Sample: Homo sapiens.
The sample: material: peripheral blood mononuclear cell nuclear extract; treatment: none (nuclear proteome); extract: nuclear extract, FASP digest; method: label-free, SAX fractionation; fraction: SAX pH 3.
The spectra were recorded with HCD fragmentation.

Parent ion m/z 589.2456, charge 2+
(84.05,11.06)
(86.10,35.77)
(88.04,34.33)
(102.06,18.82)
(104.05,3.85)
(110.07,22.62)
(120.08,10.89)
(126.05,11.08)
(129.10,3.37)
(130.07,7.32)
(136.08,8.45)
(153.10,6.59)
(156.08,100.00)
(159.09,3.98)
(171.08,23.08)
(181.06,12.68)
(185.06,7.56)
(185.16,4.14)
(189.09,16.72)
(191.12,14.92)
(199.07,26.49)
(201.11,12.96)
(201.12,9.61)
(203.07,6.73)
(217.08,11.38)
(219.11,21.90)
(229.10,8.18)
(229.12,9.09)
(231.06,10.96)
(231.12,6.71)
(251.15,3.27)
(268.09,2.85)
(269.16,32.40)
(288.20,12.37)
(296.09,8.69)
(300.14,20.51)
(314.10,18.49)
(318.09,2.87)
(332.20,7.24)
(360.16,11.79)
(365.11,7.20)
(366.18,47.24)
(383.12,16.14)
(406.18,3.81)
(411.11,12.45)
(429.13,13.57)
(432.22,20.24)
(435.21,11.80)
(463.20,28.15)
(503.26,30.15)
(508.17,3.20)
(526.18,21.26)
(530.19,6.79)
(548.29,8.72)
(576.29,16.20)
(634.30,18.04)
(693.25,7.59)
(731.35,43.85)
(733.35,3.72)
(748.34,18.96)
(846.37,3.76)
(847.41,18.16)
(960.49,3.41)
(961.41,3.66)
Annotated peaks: 156.08 = y1+ +H; 269.16 = y2+ +I; 432.22 = y3+ +Y; 503.26 = y4+ +A; 634.30 = y5+ +M; 731.35 = y6+ +P; 366.18 = y6++; 846.37 = y7+ +D; 961.41 = y8+ +D; 217.08 = b2+ +ES; 251.15 = y2-H2O+; 199.07 = b2-H2O+; 314.10 = b3-H2O+; 429.13 = b4-H2O+; 526.18 = b5-H2O+; 102.06 = a1+; 189.09 = a2+; 185.06 = int(SD-H2O); 201.11 = int(PM-CO); 203.07 = int(SD); 229.10 = int(PM); 231.06 = int(DD); 300.14 = int(PMA); 318.09 = int(SDD); 463.20 = int(PMAY); 84.05 = E-H2O immonium; 86.10 = L/I immonium; 88.04 = D immonium; 104.05 = M immonium; 110.07 = H immonium; 136.08 = Y immonium
What it could be:
1. ESDDPMAYIH (99%)
Chemical formula: C50H72N12O19S | Theoretical neutral mass: 1176.4757 Da | Error: +0.8 ppm | Backbone bonds with an ion: 8 of 9 | Protein match: Endoplasmin (HSP90B1, P14625) | Measured neutral mass: 1176.477 Da